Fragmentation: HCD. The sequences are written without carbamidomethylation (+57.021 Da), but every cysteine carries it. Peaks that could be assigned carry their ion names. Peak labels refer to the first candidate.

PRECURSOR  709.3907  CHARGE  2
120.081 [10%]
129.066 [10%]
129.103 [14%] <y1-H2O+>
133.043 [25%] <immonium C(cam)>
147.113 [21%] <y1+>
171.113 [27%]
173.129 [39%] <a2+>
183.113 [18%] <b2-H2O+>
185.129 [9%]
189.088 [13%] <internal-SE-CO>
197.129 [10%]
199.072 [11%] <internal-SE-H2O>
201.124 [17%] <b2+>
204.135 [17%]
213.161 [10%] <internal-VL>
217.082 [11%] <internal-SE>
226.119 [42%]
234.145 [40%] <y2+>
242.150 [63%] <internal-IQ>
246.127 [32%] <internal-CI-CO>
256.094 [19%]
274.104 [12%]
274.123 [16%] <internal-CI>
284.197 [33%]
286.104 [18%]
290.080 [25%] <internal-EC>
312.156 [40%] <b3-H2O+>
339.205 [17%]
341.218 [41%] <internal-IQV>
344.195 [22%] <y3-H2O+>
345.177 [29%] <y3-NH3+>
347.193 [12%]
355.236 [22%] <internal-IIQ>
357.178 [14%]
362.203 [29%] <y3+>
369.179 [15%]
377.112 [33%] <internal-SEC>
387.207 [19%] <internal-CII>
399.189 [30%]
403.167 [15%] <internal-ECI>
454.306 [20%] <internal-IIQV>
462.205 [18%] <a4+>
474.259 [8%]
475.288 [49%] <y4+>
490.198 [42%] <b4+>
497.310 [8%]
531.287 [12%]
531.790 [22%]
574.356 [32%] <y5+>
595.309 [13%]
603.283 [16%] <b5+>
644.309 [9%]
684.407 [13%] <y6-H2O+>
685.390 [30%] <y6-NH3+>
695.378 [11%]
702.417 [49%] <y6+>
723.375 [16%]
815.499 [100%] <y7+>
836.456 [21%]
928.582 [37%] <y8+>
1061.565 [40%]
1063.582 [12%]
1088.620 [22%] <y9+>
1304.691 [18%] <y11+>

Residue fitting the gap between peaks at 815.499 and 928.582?
Subtraction gives 113.083, which matches the residue mass of leucine or isoleucine (L/I) (113.084).

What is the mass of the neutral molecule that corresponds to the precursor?
A neutral mass of 1416.767 Da follows from (m/z − 1.00728) × 2.

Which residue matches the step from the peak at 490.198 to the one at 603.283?
The match is leucine or isoleucine (L/I): gap 113.085, residue mass 113.084.

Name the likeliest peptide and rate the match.
1. ISECIIQVLQSK (prob. 0.99)

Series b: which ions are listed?
b2, b4 and b5.

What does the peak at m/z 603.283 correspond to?
Assignment for m/z 603.283: b5+, i.e. the first 5 residues (ISECI), charge 1+.